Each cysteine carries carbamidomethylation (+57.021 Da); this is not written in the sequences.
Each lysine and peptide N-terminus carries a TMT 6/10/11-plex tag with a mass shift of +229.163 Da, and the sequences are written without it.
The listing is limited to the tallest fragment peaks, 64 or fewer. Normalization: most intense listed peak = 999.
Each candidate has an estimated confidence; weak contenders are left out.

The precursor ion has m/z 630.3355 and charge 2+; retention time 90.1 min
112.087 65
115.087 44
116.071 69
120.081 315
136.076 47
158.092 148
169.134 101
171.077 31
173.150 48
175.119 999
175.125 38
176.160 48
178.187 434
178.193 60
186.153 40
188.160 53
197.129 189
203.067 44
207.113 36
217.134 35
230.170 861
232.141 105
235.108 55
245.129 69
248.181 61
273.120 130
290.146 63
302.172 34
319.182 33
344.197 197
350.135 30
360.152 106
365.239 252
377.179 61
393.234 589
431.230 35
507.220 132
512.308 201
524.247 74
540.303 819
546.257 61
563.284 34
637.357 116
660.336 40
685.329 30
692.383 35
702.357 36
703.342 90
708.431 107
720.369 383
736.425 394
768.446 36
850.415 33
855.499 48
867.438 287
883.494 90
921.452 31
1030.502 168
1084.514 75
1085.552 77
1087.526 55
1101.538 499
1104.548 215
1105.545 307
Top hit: YFPVFSDR
How sure: 99%
Alternative assignments: -
Modified residues: only the fixed ones
Precursor error: +1.2 ppm
Intensity explained: 74%
Bond coverage: 7 of 7
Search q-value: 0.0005
Residues whose order the peaks leave open: none
Identified fragments:
ion	m/z
y1	175.12
y2	290.15
y3	377.18
y4	524.25
y6	720.37
y7	867.44
b1	393.23
b2	540.30
b3	637.36
b4	736.43
b5	883.49
b7	1085.55
y1-NH3	158.09
y2-NH3	273.12
y3-NH3	360.15
y4-NH3	507.22
y6-H2O	702.36
y6-NH3	703.34
y7-NH3	850.42
a1	365.24
a2	512.31
a4	708.43
a5	855.50
int PV-CO	169.13
int PV	197.13
int SD	203.07
int FS-CO	207.11
int FP-CO	217.13
int FS	235.11
int FP	245.13
int FPV	344.20
int FSD	350.14
int PVFS	431.23
int PVFSD	546.26
R-NH3 immonium	112.09
F immonium	120.08
Y immonium	136.08
whole tag	230.17

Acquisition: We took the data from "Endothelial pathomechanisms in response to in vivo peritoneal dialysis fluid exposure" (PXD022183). Sample organism: Homo sapiens. Proteins were digested with trypsin. The instrument in this experiment was Q Exactive; ions were fragmented by HCD.